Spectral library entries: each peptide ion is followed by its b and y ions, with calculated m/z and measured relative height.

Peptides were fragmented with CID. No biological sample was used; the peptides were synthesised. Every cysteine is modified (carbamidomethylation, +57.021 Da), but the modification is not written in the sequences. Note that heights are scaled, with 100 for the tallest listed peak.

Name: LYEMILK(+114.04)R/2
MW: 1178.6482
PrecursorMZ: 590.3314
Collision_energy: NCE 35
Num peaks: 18
175.119 8 y1
277.155 55 b2
322.216 4 y4++
387.736 4 y5++
406.197 49 b3
417.257 57 y2
452.258 25 y6++
503.276 16 b7++
530.341 100 y3
533.789 85 y7++
537.238 83 b4
643.425 50 y4
650.322 34 b5
763.406 36 b6
774.465 75 y5
903.508 89 y6
1005.544 22 b7
1066.571 5 y7

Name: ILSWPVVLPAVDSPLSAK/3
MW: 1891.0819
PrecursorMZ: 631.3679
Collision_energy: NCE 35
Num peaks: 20
227.175 6 b2
314.207 1 b3
492.772 59 y10++
500.287 4 b4
515.319 4 y5
549.314 11 y11++
597.340 3 b5
598.848 2 y12++
602.351 6 y6
696.909 33 y14++
717.378 13 y7
789.948 10 y15++
795.476 12 b7
816.446 6 y8
833.464 100 y16++
887.483 3 y9
908.560 7 b8
984.536 21 y10
1076.650 2 b10
1097.620 2 y11

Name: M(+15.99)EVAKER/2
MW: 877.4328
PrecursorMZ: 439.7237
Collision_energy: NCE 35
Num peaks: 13
175.119 22 y1
277.085 34 b2
301.685 18 y5++
304.162 26 y2
366.206 5 y6++
376.154 54 b3
432.257 31 y3
447.191 5 b4
503.294 100 y4
575.286 2 b5
602.362 82 y5
704.328 15 b6
731.405 8 y6

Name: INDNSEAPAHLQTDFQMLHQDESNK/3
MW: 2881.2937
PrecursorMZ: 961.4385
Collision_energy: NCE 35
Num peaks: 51
343.161 2 b3
348.188 2 y3
429.191 3 y7++
457.204 2 b4
477.230 6 y4
525.236 1 b10++
544.236 11 b5
551.253 2 y9++
592.257 5 y5
615.283 2 y10++
645.807 8 b12++
673.279 2 b6
688.817 17 y11++
720.316 6 y6
744.316 2 b7
746.330 3 y12++
796.854 6 y13++
827.379 1 b15++
841.369 5 b8
857.375 16 y7
860.883 4 y14++
891.408 3 b16++
912.406 5 b9
917.425 12 y15++
970.459 6 y8
985.955 9 y16++
1013.470 2 b18++
1021.473 4 y17++
1049.465 4 b10
1070.000 100 y18++
1082.000 7 b19++
1101.499 7 y9
1105.518 50 y19++
1146.029 6 b20++
1162.549 10 b11
1170.040 21 y20++
1203.543 17 b21++
1213.556 22 y21++
1229.558 2 y10
1268.064 9 b22++
1270.577 14 y22++
1290.607 2 b12
1311.580 4 b23++
1328.091 20 y23++
1368.601 6 b24++
1376.626 7 y11
1385.112 3 y24++
1391.655 5 b13
1491.653 2 y12
1506.682 6 b14
1592.701 2 y13

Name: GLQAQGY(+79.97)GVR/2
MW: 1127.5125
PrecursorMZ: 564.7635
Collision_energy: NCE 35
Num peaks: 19
171.113 4 b2
175.119 5 y1
274.187 3 y2
299.171 30 b3
331.209 25 y3
370.208 31 b4
380.163 3 y6++
479.711 69 y8++
498.267 34 b5
536.253 2 y9++
555.289 28 b6
574.238 13 y4
631.260 100 y5
759.319 9 y6
798.318 16 b7
830.356 80 y7
855.340 3 b8
954.408 14 b9
958.414 1 y8

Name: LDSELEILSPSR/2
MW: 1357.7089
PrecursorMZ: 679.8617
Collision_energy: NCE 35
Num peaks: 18
229.118 2 b2
359.204 33 y3
445.193 5 b4
446.236 100 y4
558.277 7 b5
559.320 29 y5
565.806 8 y10++
623.320 1 y11++
672.404 16 y6
687.320 4 b6
800.404 28 b7
801.446 19 y7
913.488 68 b8
914.531 18 y8
1000.520 20 b9
1043.573 1 y9
1130.605 4 y10
1184.604 3 b11